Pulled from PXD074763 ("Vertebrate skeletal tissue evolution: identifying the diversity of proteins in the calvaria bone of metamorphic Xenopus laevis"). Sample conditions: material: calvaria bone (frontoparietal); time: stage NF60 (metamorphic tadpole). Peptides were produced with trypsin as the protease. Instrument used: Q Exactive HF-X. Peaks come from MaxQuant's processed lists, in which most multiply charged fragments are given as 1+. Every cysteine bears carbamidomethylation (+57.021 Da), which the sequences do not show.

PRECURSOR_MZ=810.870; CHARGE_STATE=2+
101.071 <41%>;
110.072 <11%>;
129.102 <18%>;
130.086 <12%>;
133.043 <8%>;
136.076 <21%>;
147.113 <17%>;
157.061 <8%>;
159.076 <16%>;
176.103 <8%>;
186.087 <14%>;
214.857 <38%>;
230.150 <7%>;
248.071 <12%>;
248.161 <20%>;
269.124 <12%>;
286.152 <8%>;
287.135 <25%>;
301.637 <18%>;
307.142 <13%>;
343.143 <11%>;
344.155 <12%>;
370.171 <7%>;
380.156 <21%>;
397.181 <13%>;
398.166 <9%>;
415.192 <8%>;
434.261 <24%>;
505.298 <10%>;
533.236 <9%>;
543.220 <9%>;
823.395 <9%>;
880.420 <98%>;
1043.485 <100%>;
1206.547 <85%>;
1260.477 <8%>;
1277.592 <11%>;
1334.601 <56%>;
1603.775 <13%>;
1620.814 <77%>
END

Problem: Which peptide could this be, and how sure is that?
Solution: TGQGAYYGSCAASVTK, secure

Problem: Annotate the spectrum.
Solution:
y10	1043.49
y9	880.42
y11	1206.55
y13	1334.60
immonium Q	101.07
b3	287.14
y4	434.26
immonium Y	136.08
y2	248.16
y1-H2O	129.10
y1	147.11
b2	159.08
internal GQ	186.09
b5-H2O	397.18
b3-H2O	269.12
internal SC	248.07
b4	344.16
y1-NH3	130.09
y12	1277.59
y5	505.30
b5-NH3	398.17
y8	823.40
immonium C(cam)	133.04
b5	415.19
y2-H2O	230.15

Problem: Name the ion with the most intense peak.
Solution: The ion observed at m/z 1043.485 is y10. It represents the last 10 residues (YGSCAASVTK), charge 1+.

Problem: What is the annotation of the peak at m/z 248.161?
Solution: The peak at m/z 248.161 belongs to y2, i.e. the last 2 residues (TK), charge 1+.